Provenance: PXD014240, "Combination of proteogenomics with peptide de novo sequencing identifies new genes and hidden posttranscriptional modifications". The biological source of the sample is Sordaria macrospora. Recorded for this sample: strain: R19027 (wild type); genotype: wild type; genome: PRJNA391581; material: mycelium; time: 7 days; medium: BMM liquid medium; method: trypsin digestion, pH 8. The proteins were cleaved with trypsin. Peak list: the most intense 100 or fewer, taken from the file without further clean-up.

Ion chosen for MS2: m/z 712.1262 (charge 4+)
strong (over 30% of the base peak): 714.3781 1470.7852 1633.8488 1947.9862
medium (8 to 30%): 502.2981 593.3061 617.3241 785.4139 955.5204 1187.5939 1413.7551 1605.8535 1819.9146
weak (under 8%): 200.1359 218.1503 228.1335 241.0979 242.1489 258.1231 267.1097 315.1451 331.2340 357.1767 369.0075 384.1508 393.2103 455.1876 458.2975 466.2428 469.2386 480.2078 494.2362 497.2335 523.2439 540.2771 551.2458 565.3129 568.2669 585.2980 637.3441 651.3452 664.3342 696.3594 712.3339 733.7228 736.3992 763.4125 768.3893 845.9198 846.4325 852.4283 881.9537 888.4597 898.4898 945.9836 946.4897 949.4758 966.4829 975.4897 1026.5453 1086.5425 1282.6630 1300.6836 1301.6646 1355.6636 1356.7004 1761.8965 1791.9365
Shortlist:
- NIEHVAVWHTLLGYWAGIAPDGNLAK - 99%
PTMs: none | Elemental formula: C133H197N35O35 | Monoisotopic mass: 2844.4711 Da | Bond coverage: 22 of 25 | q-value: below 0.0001 | From protein: Alpha-galactosidase (SMACR_05810, A0A8S8ZLT1) | Measured neutral mass: 2844.476 Da
Fragment assignments:
| m/z | ion |
|---|---|
| 200.1359 | a2 |
| 218.1503 | y2 |
| 228.1335 | b2 |
| 242.1489 | int. AGI |
| 258.1231 | int. WA |
| 267.1097 | int. EH |
| 315.1451 | int. WAG |
| 331.2340 | y3 |
| 357.1767 | b3 |
| 384.1508 | int. PDGN |
| 393.2103 | y8²⁺ |
| 466.2428 | b8-H2O²⁺ |
| 494.2362 | b4 |
| 497.2335 | int. PDGNL |
| 502.2981 | y5 |
| 585.2980 | b10-H2O²⁺ |
| 593.3061 | b5 |
| 617.3241 | y6 |
| 664.3342 | b6 |
| 696.3594 | y7-H2O |
| 714.3781 | y7 |
| 763.4125 | b7 |
| 768.3893 | y8-NH3 |
| 785.4139 | y8 |
| 898.4898 | y9 |
| 945.9836 | b16²⁺ |
| 949.4758 | b8 |
| 955.5204 | y10 |
| 1026.5453 | y11 |
| 1086.5425 | b9 |
| 1187.5939 | b10 |
| 1282.6630 | b11-H2O |
| 1300.6836 | b11 |
| 1413.7551 | b12 |
| 1470.7852 | b13 |
| 1605.8535 | a14 |
| 1633.8488 | b14 |
| 1791.9365 | a15 |
| 1819.9146 | b15 |
| 1947.9862 | b17 |